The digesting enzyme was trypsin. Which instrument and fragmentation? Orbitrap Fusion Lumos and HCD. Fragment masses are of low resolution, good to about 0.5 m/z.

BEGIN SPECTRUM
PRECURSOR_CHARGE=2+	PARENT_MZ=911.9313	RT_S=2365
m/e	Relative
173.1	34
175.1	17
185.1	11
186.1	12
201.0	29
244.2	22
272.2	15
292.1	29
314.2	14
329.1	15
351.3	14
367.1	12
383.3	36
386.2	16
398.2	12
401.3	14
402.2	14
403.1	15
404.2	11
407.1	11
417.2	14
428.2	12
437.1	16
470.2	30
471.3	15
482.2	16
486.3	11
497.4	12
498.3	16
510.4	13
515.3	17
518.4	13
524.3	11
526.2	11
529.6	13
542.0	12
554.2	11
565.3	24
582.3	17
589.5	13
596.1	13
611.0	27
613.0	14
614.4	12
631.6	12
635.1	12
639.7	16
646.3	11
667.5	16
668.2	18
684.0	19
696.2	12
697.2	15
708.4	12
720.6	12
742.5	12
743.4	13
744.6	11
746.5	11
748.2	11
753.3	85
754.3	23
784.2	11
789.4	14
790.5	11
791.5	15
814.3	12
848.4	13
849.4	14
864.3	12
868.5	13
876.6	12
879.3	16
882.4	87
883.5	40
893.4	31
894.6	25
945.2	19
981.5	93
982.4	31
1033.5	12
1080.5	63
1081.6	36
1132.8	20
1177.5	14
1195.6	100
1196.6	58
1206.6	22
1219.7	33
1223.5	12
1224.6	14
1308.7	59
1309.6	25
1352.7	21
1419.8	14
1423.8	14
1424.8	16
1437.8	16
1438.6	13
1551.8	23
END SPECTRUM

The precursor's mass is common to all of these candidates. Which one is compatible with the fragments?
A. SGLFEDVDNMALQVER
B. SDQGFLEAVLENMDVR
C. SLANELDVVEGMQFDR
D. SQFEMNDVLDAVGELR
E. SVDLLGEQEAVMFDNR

C
Matching the b and y ions to the spectrum gives 4 for A, 6 for B, 18 for C, 5 for D and 5 for E.

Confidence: confident, 99%
Labelled peaks:
1195.6 → y10
981.5 → y8
882.4 → y7
753.3 → y6
1080.5 → y9
1308.7 → y11
1196.6 → y10 iso1
883.5 → y7 iso1
1081.6 → y9 iso1
173.1 → a2
982.4 → y8 iso1
201.0 → b2
1309.6 → y11 iso1
565.3 → y4
754.3 → y6 iso1
1551.8 → y13
244.2 → a3
515.3 → b5
175.1 → y1
498.3 → b5-NH3
1437.8 → y12
437.1 → y3
386.2 → b4
272.2 → b3
1177.5 → y10-H2O
1438.6 → y12 iso1
868.5 → y15²⁺
743.4 → b7
696.2 → y5